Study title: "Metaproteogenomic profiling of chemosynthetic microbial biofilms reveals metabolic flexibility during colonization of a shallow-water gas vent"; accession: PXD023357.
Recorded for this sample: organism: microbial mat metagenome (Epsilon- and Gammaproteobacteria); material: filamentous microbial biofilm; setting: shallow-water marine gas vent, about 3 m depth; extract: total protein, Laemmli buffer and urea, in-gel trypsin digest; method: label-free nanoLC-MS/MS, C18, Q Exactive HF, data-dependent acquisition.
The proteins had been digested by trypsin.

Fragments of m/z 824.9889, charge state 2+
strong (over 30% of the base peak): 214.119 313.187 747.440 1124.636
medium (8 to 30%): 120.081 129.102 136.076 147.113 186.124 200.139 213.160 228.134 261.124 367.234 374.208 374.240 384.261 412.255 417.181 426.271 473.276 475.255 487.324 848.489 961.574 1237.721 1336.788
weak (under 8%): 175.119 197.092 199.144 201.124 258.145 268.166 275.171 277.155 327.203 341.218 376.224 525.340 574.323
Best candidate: VNVVIYITPYIVQK [almost certain, 99%]
Mods: none; Chemical formula: C80H129N17O20; Monoisotopic mass: 1647.9600 Da; Mass error: +2.0 ppm; Intensity explained: 89%; Cleavages seen: 11 of 13; Order not fixed by the main ion series: V1-N2, P9-Y10
Peaks accounted for:
147.11: y1
275.17: y2
374.24: y3
487.32: y4
747.44: y6
848.49: y7
961.57: y8
1124.64: y9
1237.72: y10
1336.79: y11
214.12: b2
313.19: b3
412.26: b4
525.34: b5
129.10: y1-18
258.15: y2-17
197.09: b2-17
186.12: a2
384.26: a4
199.14: int. VV
200.14: int. VQ-28
213.16: int. VI
228.13: int. VQ
261.12: int. PY
277.16: int. IY
341.22: int. IVQ
374.21: int. PYI
376.22: int. VIY
426.27: int. NVVI
473.28: int. PYIV
475.26: int. YITP
136.08: immonium Y